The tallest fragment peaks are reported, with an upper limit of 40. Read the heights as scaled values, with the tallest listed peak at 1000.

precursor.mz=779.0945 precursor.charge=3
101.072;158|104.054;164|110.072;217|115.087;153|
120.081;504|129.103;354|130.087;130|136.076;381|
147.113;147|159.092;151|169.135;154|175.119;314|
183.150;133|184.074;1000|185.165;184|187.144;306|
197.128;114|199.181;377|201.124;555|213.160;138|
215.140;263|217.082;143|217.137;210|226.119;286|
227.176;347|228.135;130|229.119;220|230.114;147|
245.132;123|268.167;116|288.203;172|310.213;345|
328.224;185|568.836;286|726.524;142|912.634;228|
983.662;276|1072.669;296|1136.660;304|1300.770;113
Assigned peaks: y1 (175.119), y2 (288.203), y9 (1136.660), y9(2+) (568.836), b2 (227.176), b3 (328.224), y9-64 (1072.669), b3-18 (310.213), a2 (199.181), Imm-Q (101.072), Imm-M (104.054), Imm-H (110.072)
Possible peptides:
1. ILTIMLNGDPMPQLLM(+15.99)HIIR (prob. 90%)
Modifications: oxidation on M16 | Elemental formula: C104H179N27O27S3 | Precursor mass error: -0.4 ppm | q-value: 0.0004 | Protein: Coatomer subunit beta (NCU04404, Q7RZ70) | Measured neutral mass: 2334.262 Da | Order taken from the database: I4-M11, P12-I18

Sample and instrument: Organism(s): Neurospora crassa. Conditions of this sample: strain: FGSC 2489; genotype: wild type; medium: Vogel's salts, pre-grown on 2% sucrose; treatment: cellobiose; dose: 0.5%; time: 2 minute. Peptides were produced with trypsin as the protease. What were the spectra measured on? Q Exactive.